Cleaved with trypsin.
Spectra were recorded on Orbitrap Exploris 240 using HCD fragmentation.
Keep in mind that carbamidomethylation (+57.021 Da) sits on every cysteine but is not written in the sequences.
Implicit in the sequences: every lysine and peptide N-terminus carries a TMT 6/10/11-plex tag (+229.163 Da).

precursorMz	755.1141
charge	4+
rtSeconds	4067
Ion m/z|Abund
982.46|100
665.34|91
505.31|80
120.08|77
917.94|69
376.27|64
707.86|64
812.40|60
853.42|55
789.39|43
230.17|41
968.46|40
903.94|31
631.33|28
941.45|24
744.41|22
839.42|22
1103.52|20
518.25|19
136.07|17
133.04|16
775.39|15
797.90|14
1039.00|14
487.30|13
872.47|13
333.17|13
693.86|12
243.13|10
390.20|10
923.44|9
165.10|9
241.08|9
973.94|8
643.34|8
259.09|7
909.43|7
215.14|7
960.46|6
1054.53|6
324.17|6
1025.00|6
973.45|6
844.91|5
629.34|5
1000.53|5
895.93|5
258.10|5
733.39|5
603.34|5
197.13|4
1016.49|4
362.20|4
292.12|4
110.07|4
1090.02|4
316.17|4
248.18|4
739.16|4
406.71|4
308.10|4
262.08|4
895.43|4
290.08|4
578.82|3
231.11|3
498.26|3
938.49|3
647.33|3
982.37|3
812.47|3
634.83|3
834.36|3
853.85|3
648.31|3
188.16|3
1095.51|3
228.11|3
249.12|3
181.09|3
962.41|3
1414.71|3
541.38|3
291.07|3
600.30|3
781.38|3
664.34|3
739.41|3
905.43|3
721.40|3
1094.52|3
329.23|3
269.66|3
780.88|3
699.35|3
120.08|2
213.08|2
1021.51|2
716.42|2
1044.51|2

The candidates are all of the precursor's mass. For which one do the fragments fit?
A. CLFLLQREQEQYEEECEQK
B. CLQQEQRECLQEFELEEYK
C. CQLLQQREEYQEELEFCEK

(C)
Ion types: b and y; matched: 2 for A, 5 for B and 24 for C.

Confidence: secure, 99%
Identified fragments: 120.08 (imm. F) | 133.04 (imm. C(cam)) | 136.07 (imm. Y) | 215.14 (internal EL-CO) | 230.17 (cleaved tag) | 241.08 (internal EE-H2O) | 243.13 (internal EL) | 258.10 (internal QE) | 259.09 (internal EE) | 262.08 (internal CE-CO) | 290.08 (internal CE) | 292.12 (internal YQ) | 308.10 (internal FC) | 324.17 (y3-H2O++) | 333.17 (y3++) | 362.20 (a1) | 376.27 (y1) | 390.20 (b1) | 406.71 (y4++) | 487.30 (y2-H2O) | 505.31 (y2) | 518.25 (b2) | 578.82 (b7++) | 603.34 (a3) | 631.33 (b3) | 634.83 (b8-NH3++) | 643.34 (b8++) | 647.33 (y3-H2O) | 648.31 (y3-NH3) | 665.34 (y3) | 699.35 (b9-NH3++) | 707.86 (b9++) | 716.42 (a4) | 744.41 (b4) | 780.88 (b10-NH3++) | 781.38 (b10-NH3++ isotope) | 789.39 (b10++) | 812.40 (y4) | 844.91 (b11-NH3++) | 853.42 (b11++) | 872.47 (b5) | 909.43 (b12-NH3++) | 917.94 (b12++) | 923.44 (y5-H2O) | 941.45 (y5) | 973.45 (b13-H2O++) | 973.94 (b13-NH3++) | 982.46 (b13++) | 1000.53 (b6) | 1039.00 (b14++) | 1054.53 (y6) | 1094.52 (b15-H2O++) | 1103.52 (b15++) | 1414.71 (b9)